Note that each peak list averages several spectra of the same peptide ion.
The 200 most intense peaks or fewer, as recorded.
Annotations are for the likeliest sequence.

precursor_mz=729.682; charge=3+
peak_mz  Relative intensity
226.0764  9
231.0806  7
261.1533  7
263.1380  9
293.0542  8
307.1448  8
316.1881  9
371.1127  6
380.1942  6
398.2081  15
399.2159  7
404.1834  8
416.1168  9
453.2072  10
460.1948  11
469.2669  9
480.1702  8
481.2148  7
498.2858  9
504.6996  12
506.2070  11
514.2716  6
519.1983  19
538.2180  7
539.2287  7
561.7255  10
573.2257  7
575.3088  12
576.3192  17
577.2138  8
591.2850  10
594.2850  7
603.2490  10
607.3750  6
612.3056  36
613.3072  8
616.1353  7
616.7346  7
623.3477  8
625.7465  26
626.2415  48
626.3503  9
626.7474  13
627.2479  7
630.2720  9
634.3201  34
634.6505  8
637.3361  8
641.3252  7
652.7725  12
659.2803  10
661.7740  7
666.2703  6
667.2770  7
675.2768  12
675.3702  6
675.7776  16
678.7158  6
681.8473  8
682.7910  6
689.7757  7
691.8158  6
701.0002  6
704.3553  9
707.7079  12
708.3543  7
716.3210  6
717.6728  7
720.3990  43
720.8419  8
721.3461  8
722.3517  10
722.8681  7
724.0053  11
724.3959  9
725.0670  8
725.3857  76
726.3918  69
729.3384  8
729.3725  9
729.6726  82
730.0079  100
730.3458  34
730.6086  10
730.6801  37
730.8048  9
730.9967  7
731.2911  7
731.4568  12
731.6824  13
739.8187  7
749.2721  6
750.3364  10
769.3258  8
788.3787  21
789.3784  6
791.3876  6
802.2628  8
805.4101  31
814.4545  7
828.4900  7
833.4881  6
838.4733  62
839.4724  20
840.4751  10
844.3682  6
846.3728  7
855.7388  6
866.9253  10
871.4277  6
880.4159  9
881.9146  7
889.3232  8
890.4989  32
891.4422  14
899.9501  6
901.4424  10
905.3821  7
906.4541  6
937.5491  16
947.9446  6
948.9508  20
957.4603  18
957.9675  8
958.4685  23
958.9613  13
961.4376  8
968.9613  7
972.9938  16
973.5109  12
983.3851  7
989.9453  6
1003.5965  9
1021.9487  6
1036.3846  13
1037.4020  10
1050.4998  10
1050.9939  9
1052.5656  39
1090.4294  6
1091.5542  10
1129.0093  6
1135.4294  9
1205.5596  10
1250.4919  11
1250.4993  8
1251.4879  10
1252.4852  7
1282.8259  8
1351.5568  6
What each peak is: precursor^3 iso1 730.01 | precursor^3 729.67 | y6 725.39 | y6 iso1 726.39 | y7 838.47 | y9 1052.57 | precursor^3 iso3 730.68 | y5 612.31 | precursor^3 iso2 730.35 | b12^2 625.75 | y17-NH3^2 948.95 | y7 iso1 839.47 | y17^2 957.46 | y10^2 576.32 | b13^2 iso1 675.78 | y8 937.55 | y3 398.21 | y16-NH3^2 891.44 | b10 1036.38 | b13^2 675.28 | precursor-NH3^3 724.01 | b12 1250.49 | y19^2 1050.50 | y7 iso2 840.48 | b10 iso1 1037.40 | b12 iso1 1251.49 | y8^2 469.27 | y19^2 iso1 1050.99 | y17^2 iso1 957.97 | b9 889.32 | y5 iso1 613.31 | y2 261.15 | b12 iso2 1252.49 | y6-NH3 708.35 | b12-H2O^2 616.73 | y3 iso1 399.22 | y5-H2O 594.29 | y15^2 871.43 | y16^2 899.95 | b4-H2O 371.11 | b13-H2O^2 666.27
Suggested sequence: SGEDGGDRDFVDVLLDVHNK, probability 99%
Monoisotopic mass: 2186.0240 Da
Share of listed intensity explained: 45%
Residues whose order the peaks leave open: G2-E3, G6-D9, D16-V17, N19-K20

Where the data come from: Organism: Zea mays. Fragmented by CID.